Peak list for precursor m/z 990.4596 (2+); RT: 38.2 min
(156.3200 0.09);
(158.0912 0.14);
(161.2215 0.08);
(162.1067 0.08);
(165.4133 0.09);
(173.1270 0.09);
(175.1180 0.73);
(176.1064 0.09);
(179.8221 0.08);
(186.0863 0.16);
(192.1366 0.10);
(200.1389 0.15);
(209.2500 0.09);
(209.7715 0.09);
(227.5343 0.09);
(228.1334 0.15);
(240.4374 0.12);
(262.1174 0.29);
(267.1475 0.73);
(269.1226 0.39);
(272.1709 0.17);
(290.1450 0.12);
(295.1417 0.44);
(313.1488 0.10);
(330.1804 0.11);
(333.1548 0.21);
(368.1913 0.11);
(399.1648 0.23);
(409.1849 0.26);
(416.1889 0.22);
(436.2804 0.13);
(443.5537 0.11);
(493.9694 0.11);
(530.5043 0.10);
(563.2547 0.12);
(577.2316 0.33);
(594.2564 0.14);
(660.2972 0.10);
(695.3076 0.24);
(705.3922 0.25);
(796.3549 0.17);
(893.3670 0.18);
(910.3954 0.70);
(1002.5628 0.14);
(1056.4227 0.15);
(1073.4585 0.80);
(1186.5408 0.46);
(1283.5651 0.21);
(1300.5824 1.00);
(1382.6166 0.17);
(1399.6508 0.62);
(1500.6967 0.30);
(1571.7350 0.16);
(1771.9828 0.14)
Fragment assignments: y1 = 175.1180; y2 = 290.1450; y4 = 594.2564; y5 = 695.3076; y6 = 796.3549; y7 = 910.3954; y8 = 1073.4585; y9 = 1186.5408; y10 = 1300.5824; y11 = 1399.6508; y12 = 1500.6967; y13 = 1571.7350; b2 = 295.1417; b3 = 409.1849; y1-NH3 = 158.0912; y4-NH3 = 577.2316; y7-NH3 = 893.3670; y8-NH3 = 1056.4227; y10-NH3 = 1283.5651; y11-NH3 = 1382.6166; b5-H2O = 563.2547; a2 = 267.1475; int(NA) = 186.0863; int(NL-CO) = 200.1389; int(NL) = 228.1334; int(FN) = 262.1174; int(FNA) = 333.1548
Proposed sequence: FFNATVNLYNTTW[+3.9949]NDR
P(correct): 0.90
Mods: oxidation to kynurenine on W13; Precursor error: -6.4 ppm; Matched intensity: 72%; Bond coverage: 13 of 15; From protein: SusC-like TonB-dependent receptor (Fjoh_0736, A5FLZ8); Measured neutral mass: 1978.905 Da; Residues whose order the peaks leave open: W13-N14

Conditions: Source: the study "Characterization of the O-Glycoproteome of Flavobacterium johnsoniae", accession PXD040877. Taxonomy: Flavobacterium johnsoniae UW101. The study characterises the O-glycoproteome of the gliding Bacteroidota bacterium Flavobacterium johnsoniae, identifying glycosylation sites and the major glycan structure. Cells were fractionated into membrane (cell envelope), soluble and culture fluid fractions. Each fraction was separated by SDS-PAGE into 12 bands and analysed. Recorded for this sample: strain: UW101; material: soluble fraction; extract: SDS-PAGE gel bands, trypsin digest. Proteins were digested with trypsin. Data were collected on Orbitrap Fusion Lumos.